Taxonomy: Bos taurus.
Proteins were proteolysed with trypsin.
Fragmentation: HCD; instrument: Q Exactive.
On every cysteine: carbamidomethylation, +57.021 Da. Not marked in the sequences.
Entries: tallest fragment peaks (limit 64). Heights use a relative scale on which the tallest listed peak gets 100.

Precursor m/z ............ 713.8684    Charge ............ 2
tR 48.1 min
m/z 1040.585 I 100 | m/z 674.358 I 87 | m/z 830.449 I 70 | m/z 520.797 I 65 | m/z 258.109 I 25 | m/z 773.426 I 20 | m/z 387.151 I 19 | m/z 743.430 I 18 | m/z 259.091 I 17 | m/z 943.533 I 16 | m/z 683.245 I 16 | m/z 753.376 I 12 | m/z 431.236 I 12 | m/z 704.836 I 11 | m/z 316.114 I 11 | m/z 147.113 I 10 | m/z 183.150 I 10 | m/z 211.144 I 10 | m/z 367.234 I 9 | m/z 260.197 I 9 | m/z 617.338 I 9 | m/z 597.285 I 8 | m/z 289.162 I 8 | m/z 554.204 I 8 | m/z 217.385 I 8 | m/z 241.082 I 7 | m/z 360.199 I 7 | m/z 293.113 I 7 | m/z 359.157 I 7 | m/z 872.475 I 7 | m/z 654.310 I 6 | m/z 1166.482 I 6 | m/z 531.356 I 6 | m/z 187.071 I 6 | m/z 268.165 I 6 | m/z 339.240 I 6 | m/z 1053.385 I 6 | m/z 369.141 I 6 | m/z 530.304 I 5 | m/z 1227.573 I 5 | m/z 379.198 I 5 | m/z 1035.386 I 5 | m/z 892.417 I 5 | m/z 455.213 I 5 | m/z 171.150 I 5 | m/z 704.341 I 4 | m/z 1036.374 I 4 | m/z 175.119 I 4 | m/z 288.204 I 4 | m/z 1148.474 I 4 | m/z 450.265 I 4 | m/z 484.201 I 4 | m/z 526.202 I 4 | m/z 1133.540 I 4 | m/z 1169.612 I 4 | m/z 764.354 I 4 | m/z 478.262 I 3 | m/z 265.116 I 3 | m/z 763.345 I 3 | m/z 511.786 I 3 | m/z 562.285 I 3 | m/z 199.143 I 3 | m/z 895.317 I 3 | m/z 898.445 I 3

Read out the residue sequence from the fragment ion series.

The precursor has m/z 713.8684 and charge 2+, which gives a neutral mass of 1425.722 Da.

The y series goes from the C-terminus, and its starting value is water plus a proton (19.018):
y1 175.119: +156.101 = R
y 289.162: +114.043 = perhaps N, or G + G
y 360.199: +71.037 = A
y 431.236: +71.037 = A
y 530.304: +99.068 = V
y 617.338: +87.034 = S
y 674.358: +57.020 = G
y 773.426: +99.068 = V
y 830.449: +57.023 = G
y 943.533: +113.084 = L/I
y 1040.585: +97.052 = P
Beyond the last y ion, up to the whole peptide (MH+): 386.14 = a gap that this step does not resolve

b-ion series, N-terminus onward, starting at 1.007 (a proton):
b 258.109: +257.102 = possibly A + W, or C(+57.02) + P, or E + Q (order not shown)
b 387.151: +129.042 = E
b 484.201: +97.050 = P
b 597.285: +113.084 = L/I
b 654.310: +57.025 = G
b 753.376: +99.066 = V

The steps fix [257.102 Da]EPLGVGSVAA[114.043 Da]R, where a mass stands for residues that they leave open. Any L could be I.

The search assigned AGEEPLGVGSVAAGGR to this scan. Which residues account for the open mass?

AGE accounts for the 257.102 gap (calc. 257.101).
GG accounts for the 114.043 gap (calc. 114.043).
Peptide mass: 1425.721 Da (calculated).

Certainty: almost certain
Fragment ions: y1 at 175.12, int(PL-CO) at 183.15, int(GE) at 187.07, int(PL) at 211.14, int(EE-H2O) at 241.08, b3 at 258.11, int(EE) at 259.09, int(PLG) at 268.17, y3 at 289.16, int(GEE) at 316.11, a4 at 359.16, y4 at 360.20, int(PLGV) at 367.23, b4-H2O at 369.14, b4 at 387.15, y5 at 431.24, b5 at 484.20, y12-H2O²⁺ at 511.79, y12²⁺ at 520.80, y6 at 530.30, b6 at 597.29, y7 at 617.34, b7 at 654.31, y8 at 674.36, b8 at 753.38, y9 at 773.43, y10 at 830.45, y11 at 943.53, y12 at 1040.59